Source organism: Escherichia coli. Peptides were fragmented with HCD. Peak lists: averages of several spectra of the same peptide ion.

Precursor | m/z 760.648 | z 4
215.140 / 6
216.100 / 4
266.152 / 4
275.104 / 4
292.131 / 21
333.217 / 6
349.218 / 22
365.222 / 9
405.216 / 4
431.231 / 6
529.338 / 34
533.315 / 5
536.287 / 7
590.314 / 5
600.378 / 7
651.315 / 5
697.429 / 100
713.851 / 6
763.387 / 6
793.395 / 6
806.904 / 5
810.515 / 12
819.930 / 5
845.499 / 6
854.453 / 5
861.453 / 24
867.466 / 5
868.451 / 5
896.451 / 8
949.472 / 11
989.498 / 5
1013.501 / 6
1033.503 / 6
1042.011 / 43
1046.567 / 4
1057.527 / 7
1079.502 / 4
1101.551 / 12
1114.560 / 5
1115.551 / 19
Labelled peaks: 333.22 = y3 +SVK | 529.34 = y5 +PV | 600.38 = y6 +A | 697.43 = y7 +P | 349.22 = y7^2+ | 810.52 = y8 +L | 292.13 = b2 +YQ | 405.22 = b3 +L | 1079.50 = b9 | 713.85 = b12^2+ +PLH | 763.39 = b13^2+ +V | 819.93 = b14^2+ +I | 949.47 = b17^2+ +SGD | 1013.50 = b18^2+ +Q | 1042.01 = b19^2+ +G | 1115.55 = b20^2+ +F | 867.47 = y17-17^2+ | 275.10 = b2-17 | 1033.50 = b19-17^2+ | 266.15 = internal PAP | 365.22 = internal PAPV
Proposed peptides:
- YQLQMSDGRPLHVISGDQGFLPAPVSVK, 99%
Matched intensity: 72%; Cleavages seen: 14 of 27; Stretches of unproven order: Y1-Q2, Q4-R9, P10-H12, S15-D17, P24-V25, S26-K28